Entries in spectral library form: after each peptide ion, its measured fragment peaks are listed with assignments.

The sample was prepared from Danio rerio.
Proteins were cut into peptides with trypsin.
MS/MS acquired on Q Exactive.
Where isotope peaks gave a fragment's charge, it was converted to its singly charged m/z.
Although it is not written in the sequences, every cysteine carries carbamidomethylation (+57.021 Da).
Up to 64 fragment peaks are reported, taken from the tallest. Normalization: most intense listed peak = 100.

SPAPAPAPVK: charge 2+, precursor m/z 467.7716
(101.0711) 2
(102.0555) 3
(104.8299) 2
(110.0717) 9
(115.0868) 6
(120.0811) 2
(129.1023) 21 "y1-H2O"
(130.0862) 12 "y1-NH3"
(136.0762) 6
(139.9662) 2
(141.1020) 20 "int PA-CO"
(142.4905) 2
(143.0959) 2
(145.0972) 2
(147.1128) 34 "y1"
(155.0816) 5
(157.0972) 41 "a2"
(169.0970) 31 "int PA"
(169.1333) 2 "int PV-CO"
(170.0924) 3
(175.1190) 2
(184.1088) 2
(185.0920) 66 "b2"
(197.1281) 6 "int PV"
(201.1231) 4
(218.0960) 3
(238.1187) 9 "b3-H2O"
(240.1341) 5 "int APA"
(246.1239) 4
(252.1329) 2
(256.1291) 29 "b3"
(256.1675) 2 "y5++"
(266.1507) 4 "int PAP"
(294.1816) 2
(310.1741) 4
(313.2466) 2
(337.1870) 5 "int PAPA"
(343.2332) 28 "y3"
(365.2181) 4 "int PAPV"
(375.7300) 3 "y8++"
(435.7546) 4
(436.2541) 5
(511.3230) 45 "y5"
(582.3580) 11 "y6"
(642.3505) 2
(661.2836) 5
(661.3950) 2
(679.4131) 100 "y7"
(750.4490) 24 "y8"
(830.5524) 2
(933.5035) 6
Conf.: 0.99

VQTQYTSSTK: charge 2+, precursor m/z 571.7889
(101.0715) 7 "imm(Q)"
(110.0713) 5
(111.9633) 1
(117.1024) 41
(119.0820) 3
(129.0658) 3
(129.1024) 9 "y1-H2O"
(130.0864) 7 "y1-NH3"
(133.0765) 5
(136.0612) 2
(136.0755) 4 "imm(Y)"
(139.0503) 2
(147.1124) 12 "y1"
(148.0628) 2
(149.0706) 4
(165.0663) 4
(169.1334) 2
(170.8980) 2
(171.1120) 2
(183.0764) 9
(185.0913) 2
(194.0814) 8
(195.0756) 3
(199.1074) 3
(200.1392) 5 "a2"
(211.1077) 29 "b2-NH3"
(212.1029) 6 "int QT-H2O"
(228.1341) 47 "b2"
(230.1136) 14 "int QT"
(247.1093) 2
(248.1603) 8 "y2"
(260.1953) 2
(293.5897) 1
(310.1750) 6
(323.1356) 6
(329.1813) 8 "b3"
(335.1924) 7 "y3"
(341.1473) 2
(354.1283) 2
(393.1792) 4 "int TQY"
(393.7079) 2
(398.6961) 2 "y7-H2O++"
(419.1859) 5
(422.2262) 13 "y4"
(476.2157) 2
(496.2216) 4
(507.3005) 2
(523.2700) 21 "y5"
(536.2432) 2
(544.3079) 2
(545.7588) 2
(554.2708) 5
(686.3348) 41 "y6"
(734.3173) 2
(787.3797) 3
(797.3607) 11 "y7-NH3"
(814.3919) 18 "y7"
(897.4217) 3 "y8-H2O"
(915.4401) 100 "y8"
(952.7864) 2
(1007.4701) 21
(1025.4897) 27 "y9-H2O"
(1026.4688) 14 "y9-NH3"
(1043.4937) 4 "y9"
Conf.: 0.99

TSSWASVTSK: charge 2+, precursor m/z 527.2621
(101.0712) 14
(102.0552) 30
(110.0716) 27
(116.0707) 14
(120.0808) 24
(129.0661) 10
(129.1023) 31 "y1-H2O"
(130.0865) 22 "y1-NH3"
(136.0757) 27
(140.0704) 28
(143.0814) 14
(143.1181) 13
(147.1126) 38 "y1"
(152.0710) 10
(158.0807) 11
(159.0912) 21 "imm(W)"
(161.0921) 41 "a2"
(167.0809) 9
(171.0759) 26 "b2-H2O"
(173.1283) 24
(175.1187) 17
(183.1118) 8
(185.0921) 30
(187.1440) 15
(189.0870) 28 "b2"
(195.0764) 15
(197.1277) 8
(201.1236) 30
(203.1017) 24
(212.1034) 9
(213.0867) 34
(215.1397) 9
(231.0981) 16
(234.1443) 13 "y2"
(242.1497) 8
(246.1236) 12
(248.1600) 24
(258.1085) 12 "b3-H2O"
(260.1962) 10
(274.1187) 11
(280.1656) 11
(308.1603) 15
(316.1497) 9
(317.1815) 9 "y3-H2O"
(335.1927) 22 "y3"
(381.1978) 9 "y7-NH3++"
(395.1955) 23
(417.2441) 10
(444.2815) 9
(488.2805) 23
(508.2784) 19
(521.2952) 25 "y5"
(542.3254) 9
(559.3025) 11
(592.3289) 53 "y6"
(617.3217) 18
(623.3052) 41
(646.3399) 51
(710.3388) 100
(745.3765) 16
(759.4194) 20
(778.4061) 35 "y7"
(823.4233) 21
(865.4393) 44 "y8"
Conf.: 0.99

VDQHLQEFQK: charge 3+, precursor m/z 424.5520
(101.0713) 37 "imm(Q)"
(102.0554) 11 "imm(E)"
(110.0715) 79 "imm(H)"
(120.0811) 63 "imm(F)"
(129.1023) 100 "y1-H2O"
(130.0865) 55 "y1-NH3"
(133.0607) 34
(143.1172) 8
(147.1130) 67 "y1"
(165.1019) 11
(169.0970) 23
(173.1287) 22
(185.0923) 8
(185.1647) 26
(187.1076) 16 "a2"
(199.1803) 16
(201.1231) 8
(213.0323) 13
(213.0871) 9
(215.1027) 9 "b2"
(221.1021) 13
(223.1559) 7 "int HL-CO"
(227.0662) 13
(227.1024) 12
(240.1338) 25
(244.0921) 11 "int DQ"
(248.1158) 9
(249.0976) 33
(251.1503) 17 "int HL"
(257.1609) 16 "y2-H2O"
(258.1445) 37 "y2-NH3"
(275.1705) 21 "y2"
(275.2054) 8
(361.1975) 14
(363.1404) 17
(381.1518) 72 "int DQH"
(422.2362) 21 "y3"
(456.7359) 15
(466.2409) 9
(494.2357) 20 "int DQHL"
(508.2493) 10 "int HLQE"
(512.2541) 6
(520.2695) 37 "y8-H2O++"
(520.7637) 44 "y8-NH3++"
(534.2611) 12
(551.2795) 27 "y4"
(578.2792) 13
(619.2854) 6
(621.3171) 9
(622.2915) 14
(647.4095) 7
(662.3118) 18 "y5-NH3"
(679.3378) 35 "y5"
(718.4399) 9
(751.3354) 41
(783.3807) 10
(792.4219) 80 "y6"
(847.4946) 8
(898.4041) 15
(929.4744) 33
(929.4844) 95 "y7"
(944.5402) 60
(1004.1674) 6
(1172.5648) 89 "y9"
Conf.: 0.99

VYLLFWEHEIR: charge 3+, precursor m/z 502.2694
(101.0173) 5
(102.0555) 2 "imm(E)"
(110.0716) 9 "imm(H)"
(120.0810) 65 "imm(F)"
(123.1173) 8
(129.1024) 6
(130.0647) 3
(130.0867) 4
(136.0757) 100 "imm(Y)"
(147.1125) 4
(159.0916) 16 "imm(W)"
(169.0970) 2
(173.1276) 2
(175.0867) 7
(175.1188) 18 "y1"
(185.1636) 2
(191.1174) 12
(192.1106) 5
(199.1805) 27 "int LL-CO"
(202.0639) 9
(212.0487) 7
(215.1395) 2
(218.1378) 3
(219.1128) 12
(221.1048) 2
(227.1751) 15 "int LL"
(230.0592) 9
(233.1648) 10
(235.1440) 53 "a2"
(243.0944) 3
(246.1557) 4
(248.6542) 3
(249.1597) 17
(258.1699) 82
(263.1386) 21 "b2"
(288.2015) 13 "y2"
(306.1601) 6 "int FW-CO"
(334.1548) 5 "int FW"
(344.7238) 4
(374.2402) 2 "int LLF"
(383.2153) 9
(390.2401) 2 "int YLL"
(395.2619) 2
(417.2440) 5 "y3"
(426.7024) 3 "y6-NH3++"
(488.1442) 7
(496.2985) 9
(496.5587) 2
(553.3015) 24
(601.2277) 4
(621.8345) 5 "y9++"
(643.3660) 5
(645.3528) 2
(683.3466) 37 "y5"
(688.4374) 13
(730.2906) 2
(758.3941) 7
(787.4995) 5
(842.3799) 2
(863.3189) 5
(869.4255) 52 "y6"
(905.4559) 3
(1016.4943) 92 "y7"
(1129.5745) 29 "y8"
Conf.: 0.99

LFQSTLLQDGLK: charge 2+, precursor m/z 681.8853
(101.0713) 40 "imm(Q)"
(103.0546) 3
(104.0531) 5
(110.0715) 6
(120.0809) 100 "imm(F)"
(129.0655) 3
(129.1024) 16 "y1-H2O"
(130.0862) 11 "y1-NH3"
(136.0754) 29
(141.0661) 3
(147.1129) 28 "y1"
(159.0917) 5
(165.1025) 11
(169.0597) 5
(169.1330) 3
(170.0924) 3
(171.0762) 4
(173.1278) 3
(175.1188) 5
(183.1125) 2
(186.0866) 11
(197.1288) 5
(198.0870) 7 "int QS-H2O"
(199.0705) 5
(200.1025) 4
(201.1220) 4
(216.0976) 8 "int QS"
(233.1647) 78 "a2"
(243.1338) 3
(244.0938) 3 "int QD"
(254.1496) 4
(259.1070) 5
(261.1602) 27 "b2"
(267.0282) 4
(276.1337) 15 "int FQ"
(284.1607) 5
(288.2030) 4
(296.0549) 14
(299.1355) 5
(317.2180) 26 "y3"
(342.0616) 39
(363.1684) 3 "int FQS"
(385.2096) 4
(389.2177) 8 "b3"
(413.2010) 11
(432.2442) 19 "y4"
(526.2885) 4
(533.7943) 4
(542.2854) 4
(544.3019) 2
(560.3013) 28 "y5"
(673.3859) 51 "y6"
(786.4738) 26 "y7"
(887.5179) 27 "y8"
(921.4877) 2
(956.5310) 5 "y9-H2O"
(974.5495) 74 "y9"
(987.4504) 3
(1084.5856) 28
(1084.5970) 42 "y10-H2O"
(1086.5759) 9
(1102.6078) 31 "y10"
(1249.6689) 7 "y11"
(1349.5157) 3
Conf.: 0.99